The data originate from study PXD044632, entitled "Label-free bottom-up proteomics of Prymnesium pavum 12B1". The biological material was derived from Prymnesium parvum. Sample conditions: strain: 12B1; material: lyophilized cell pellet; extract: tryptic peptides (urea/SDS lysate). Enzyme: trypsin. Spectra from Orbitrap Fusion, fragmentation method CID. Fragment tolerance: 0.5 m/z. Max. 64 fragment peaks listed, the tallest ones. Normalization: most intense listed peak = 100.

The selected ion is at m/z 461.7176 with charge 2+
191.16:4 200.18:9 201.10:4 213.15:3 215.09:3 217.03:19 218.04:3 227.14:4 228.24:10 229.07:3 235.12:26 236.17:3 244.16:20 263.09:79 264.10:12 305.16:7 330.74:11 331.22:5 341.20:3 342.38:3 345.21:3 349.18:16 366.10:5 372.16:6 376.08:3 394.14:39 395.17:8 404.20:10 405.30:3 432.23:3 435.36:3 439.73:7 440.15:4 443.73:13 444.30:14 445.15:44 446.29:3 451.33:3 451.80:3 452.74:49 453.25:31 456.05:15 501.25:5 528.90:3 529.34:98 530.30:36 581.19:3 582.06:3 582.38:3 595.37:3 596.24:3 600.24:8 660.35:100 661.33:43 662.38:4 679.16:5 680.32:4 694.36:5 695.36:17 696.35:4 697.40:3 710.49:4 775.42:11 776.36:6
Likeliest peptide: FDMPSTPK
Confidence: 99%
Molecular formula: C41H63N9O13S
Theoretical neutral mass: 921.4266 Da
Bonds covered: 7 of 7
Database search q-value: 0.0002
Residues whose order the peaks leave open: none
Ions assigned: y2 244.16, y3 345.21, y4 432.23, y5 529.34, y6 660.35, y6^2+ 330.74, y7 775.42, b2 263.09, b3 394.14, b7 776.36, y2-NH3 227.14, b3-H2O 376.08, a2 235.12, a3 366.10, p-H2O^2+ 452.74, b3 M+1 395.17, y5 M+1 530.30, y6 M+1 661.33